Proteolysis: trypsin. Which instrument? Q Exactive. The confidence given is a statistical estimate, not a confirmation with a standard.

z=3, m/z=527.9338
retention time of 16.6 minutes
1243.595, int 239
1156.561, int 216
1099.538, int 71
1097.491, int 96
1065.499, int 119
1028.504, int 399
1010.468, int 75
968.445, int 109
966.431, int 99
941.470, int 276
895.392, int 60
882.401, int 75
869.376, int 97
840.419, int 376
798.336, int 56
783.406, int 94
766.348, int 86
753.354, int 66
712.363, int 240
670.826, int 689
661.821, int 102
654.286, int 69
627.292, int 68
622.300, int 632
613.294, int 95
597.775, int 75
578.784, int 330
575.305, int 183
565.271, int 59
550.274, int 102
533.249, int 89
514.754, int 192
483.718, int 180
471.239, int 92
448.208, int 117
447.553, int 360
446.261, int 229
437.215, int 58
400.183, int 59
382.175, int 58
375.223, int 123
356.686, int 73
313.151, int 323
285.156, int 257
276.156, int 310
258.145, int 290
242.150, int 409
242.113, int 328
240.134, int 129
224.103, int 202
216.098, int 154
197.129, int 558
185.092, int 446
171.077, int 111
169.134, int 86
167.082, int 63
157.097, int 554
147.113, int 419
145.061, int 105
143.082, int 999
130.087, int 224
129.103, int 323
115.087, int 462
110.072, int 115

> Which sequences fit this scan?
AAVPSGASTGAHEAVEK
Conf.: 0.99

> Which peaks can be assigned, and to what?
ion	m/z
y1 +K	147.11
y2 +E	276.16
y3 +V	375.22
y4 +A	446.26
y5 +E	575.31
y6 +H	712.36
y6 2+	356.69
y7 +A	783.41
y8 +G	840.42
y9 +T	941.47
y9 2+	471.24
y10 +S	1028.50
y10 2+	514.75
y11 +A	1099.54
y11 2+	550.27
y12 +G	1156.56
y12 2+	578.78
y13 +S	1243.60
y13 2+	622.30
y14 2+ +P	670.83
y14 3+	447.55
b2 +AA	143.08
b3 +V	242.15
y1-H2O	129.10
y1-NH3	130.09
y2-H2O	258.15
y13-H2O 2+	613.29
y14-H2O 2+	661.82
a2	115.09
internal SG	145.06
internal PS-CO	157.10
internal PS-H2O	167.08
internal VP-CO	169.13
internal PS	185.09
internal VP	197.13
internal SGA	216.10
internal PSG-H2O	224.10
internal PSG	242.11
internal PSGA	313.15
internal PSGAS	400.18
internal HEAV	437.22
imm H	110.07